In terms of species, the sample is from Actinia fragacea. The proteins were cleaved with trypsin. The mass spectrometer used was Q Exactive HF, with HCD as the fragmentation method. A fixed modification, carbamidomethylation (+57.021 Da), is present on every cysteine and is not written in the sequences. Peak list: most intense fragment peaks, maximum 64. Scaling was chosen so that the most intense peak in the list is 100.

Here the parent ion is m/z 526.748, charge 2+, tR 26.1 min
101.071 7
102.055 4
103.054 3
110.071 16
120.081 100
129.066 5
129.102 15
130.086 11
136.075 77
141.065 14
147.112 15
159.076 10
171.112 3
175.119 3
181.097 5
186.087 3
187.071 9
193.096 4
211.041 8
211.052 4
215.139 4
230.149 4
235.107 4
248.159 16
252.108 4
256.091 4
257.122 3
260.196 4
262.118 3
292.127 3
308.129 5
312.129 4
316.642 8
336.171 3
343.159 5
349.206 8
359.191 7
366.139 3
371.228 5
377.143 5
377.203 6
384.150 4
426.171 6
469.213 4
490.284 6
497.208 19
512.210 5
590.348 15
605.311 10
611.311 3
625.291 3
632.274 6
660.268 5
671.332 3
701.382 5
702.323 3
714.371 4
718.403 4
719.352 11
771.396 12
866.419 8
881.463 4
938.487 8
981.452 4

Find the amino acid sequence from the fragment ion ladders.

With a charge of 2+, the precursor at m/z 526.748 amounts to 1051.481 Da as a neutral molecule.

y series read C-terminus first; origin at water plus a proton (19.018):
y1 147.112: +128.094 = K
y2 248.159: +101.047 = T
y3 377.203: +129.044 = E
y4 490.284: +113.081 = L/I
y5 605.311: +115.027 = D
y6 719.352: +114.041 = N
y7 866.419: +147.067 = F
y8 981.452: +115.033 = D
From the last y ion to the intact peptide (MH+): 71.04 = A

With a calculated mass of 1051.482 Da, ADFNDIETK is the matched peptide. The ladders do not distinguish L from I.

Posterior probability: 99%
Ion assignments: {"147.112": "y1", "248.159": "y2", "377.203": "y3", "490.284": "y4", "605.311": "y5", "719.352": "y6", "866.419": "y7", "981.452": "y8", "187.071": "b2", "129.102": "y1-H2O", "130.086": "y1-NH3", "230.149": "y2-H2O", "359.191": "y3-H2O", "702.323": "y6-NH3", "159.076": "a2", "343.159": "NDI internal", "377.143": "DFN internal", "102.055": "Imm-E", "120.081": "Imm-F"}